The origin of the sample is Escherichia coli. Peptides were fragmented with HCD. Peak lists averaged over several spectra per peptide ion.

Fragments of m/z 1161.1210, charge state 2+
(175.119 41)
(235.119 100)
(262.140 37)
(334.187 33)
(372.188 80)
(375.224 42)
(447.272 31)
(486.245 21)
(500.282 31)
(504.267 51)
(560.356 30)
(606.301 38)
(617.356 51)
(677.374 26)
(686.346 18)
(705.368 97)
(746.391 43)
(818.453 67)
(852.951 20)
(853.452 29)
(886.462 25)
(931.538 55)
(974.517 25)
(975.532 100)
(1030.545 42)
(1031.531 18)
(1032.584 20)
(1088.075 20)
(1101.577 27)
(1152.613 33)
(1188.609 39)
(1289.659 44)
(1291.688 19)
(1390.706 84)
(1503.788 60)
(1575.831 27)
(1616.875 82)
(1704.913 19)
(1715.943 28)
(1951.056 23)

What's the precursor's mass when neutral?
Applying (m/z − 1.00728) × 2 yields 2320.227 Da.

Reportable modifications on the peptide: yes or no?
No modification to report.

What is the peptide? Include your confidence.
#1 AKGDPHVLLTTSAGNIELELDK (near certain, 99%)

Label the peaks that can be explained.
235.119: internal PH, 262.140: y2, 334.187: internal PHV, 372.188: b4, 375.224: y3, 447.272: internal PHVL, 504.267: y4, 560.356: internal PHVLL, 606.301: b6, 617.356: y5, 677.374: a7, 705.368: b7, 746.391: y6, 818.453: b8, 852.951: b17++, 853.452: b17++ 13C, 931.538: b9, 975.532: y18++, 1030.545: y9, 1031.531: y9 13C, 1032.584: b10, 1088.075: b21++, 1101.577: y10, 1152.613: precursor-NH3++, 1188.609: y11, 1289.659: y12, 1390.706: y13, 1503.788: y14, 1616.875: y15, 1715.943: y16

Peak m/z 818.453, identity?
The annotation at m/z 818.453 is b8, which stands for the first 8 residues (AKGDPHVL), charge 1+.

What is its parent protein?
Peptidyl-prolyl cis-trans isomerase A (ppiA, P0AFL3), residues 25 to 46.

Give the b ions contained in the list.
b4, b6, b7, b8, b9, b10, b17 and b21.